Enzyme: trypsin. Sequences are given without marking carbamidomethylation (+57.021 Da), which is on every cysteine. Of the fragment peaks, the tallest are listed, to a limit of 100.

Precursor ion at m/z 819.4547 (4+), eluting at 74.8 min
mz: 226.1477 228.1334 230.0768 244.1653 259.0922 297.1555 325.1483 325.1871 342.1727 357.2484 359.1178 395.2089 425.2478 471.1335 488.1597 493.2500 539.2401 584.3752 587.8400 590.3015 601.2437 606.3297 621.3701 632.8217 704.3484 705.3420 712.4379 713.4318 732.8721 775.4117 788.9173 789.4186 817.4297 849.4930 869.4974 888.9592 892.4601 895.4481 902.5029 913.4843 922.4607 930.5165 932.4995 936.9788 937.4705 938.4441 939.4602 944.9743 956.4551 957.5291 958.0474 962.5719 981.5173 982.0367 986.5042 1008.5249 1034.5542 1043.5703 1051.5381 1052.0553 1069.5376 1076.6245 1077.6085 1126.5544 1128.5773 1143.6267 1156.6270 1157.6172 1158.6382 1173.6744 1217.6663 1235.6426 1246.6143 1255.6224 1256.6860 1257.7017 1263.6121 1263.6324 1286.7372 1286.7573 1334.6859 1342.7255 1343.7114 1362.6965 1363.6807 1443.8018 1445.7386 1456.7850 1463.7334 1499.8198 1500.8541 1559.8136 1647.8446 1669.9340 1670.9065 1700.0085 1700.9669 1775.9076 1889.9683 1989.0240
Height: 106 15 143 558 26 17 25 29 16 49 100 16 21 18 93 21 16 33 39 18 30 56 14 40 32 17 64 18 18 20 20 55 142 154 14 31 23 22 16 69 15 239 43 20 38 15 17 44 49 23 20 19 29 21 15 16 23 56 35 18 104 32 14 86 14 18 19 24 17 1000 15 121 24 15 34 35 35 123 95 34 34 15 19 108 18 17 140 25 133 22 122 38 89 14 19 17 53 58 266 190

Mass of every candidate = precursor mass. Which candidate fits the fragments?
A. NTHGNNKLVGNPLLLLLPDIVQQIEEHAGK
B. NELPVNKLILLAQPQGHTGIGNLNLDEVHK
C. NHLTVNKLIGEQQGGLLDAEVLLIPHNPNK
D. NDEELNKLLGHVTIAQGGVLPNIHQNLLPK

D, which is NDEELNKLLGHVTIAQGGVLPNIHQNLLPK. b and y ions with a match: 4 for A, 1 for B, 2 for C and 26 for D.

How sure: 99%
Peak labels:
1173.6744,y10
244.1653,y2
1889.9683,b18
1989.0240,b19
849.4930,y7
230.0768,b2
1445.7386,b13-H2O
1463.7334,b13
1263.6324,b11
1362.6965,b12
1069.5376,b9
359.1178,b3
488.1597,b4
1647.8446,b15
1126.5544,b10
712.4379,y6
1775.9076,b16
1043.5703,b29³⁺
956.4551,b8
357.2484,y3
1559.8136,b14-NH3
1051.5381,b9-H2O
1286.7573,y11
584.3752,y5
1076.6245,y9
704.3484,internal PNIHQN
601.2437,b5
325.1871,internal LPN
259.0922,internal EE
1246.6143,b11-NH3
425.2478,y7²⁺
493.2500,internal NIHQ
936.9788,b18-NH3²⁺
788.9173,b14²⁺
962.5719,y8
1156.6270,y10-NH3
471.1335,b4-NH3
590.3015,internal PNIHQ
228.1334,internal LN
938.4441,b8-H2O
986.5042,b19-NH3²⁺